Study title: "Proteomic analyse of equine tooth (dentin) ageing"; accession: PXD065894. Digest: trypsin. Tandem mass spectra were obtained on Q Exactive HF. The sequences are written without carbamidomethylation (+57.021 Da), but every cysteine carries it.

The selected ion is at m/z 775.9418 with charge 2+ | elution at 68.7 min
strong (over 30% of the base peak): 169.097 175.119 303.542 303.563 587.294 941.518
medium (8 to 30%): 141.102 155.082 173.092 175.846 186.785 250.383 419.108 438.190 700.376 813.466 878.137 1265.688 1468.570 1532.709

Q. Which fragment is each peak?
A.
  141.102 internal PA-CO
  155.082 b(2)-H2O
  169.097 internal PA
  173.092 b(2)
  175.119 y(1)
  587.294 y(4)
  700.376 y(5)
  813.466 y(6)
  941.518 y(7)
  1265.688 y(11)

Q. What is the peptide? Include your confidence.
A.
1) ATLGPAVQLLPWQ(+0.98)R, probability 0.95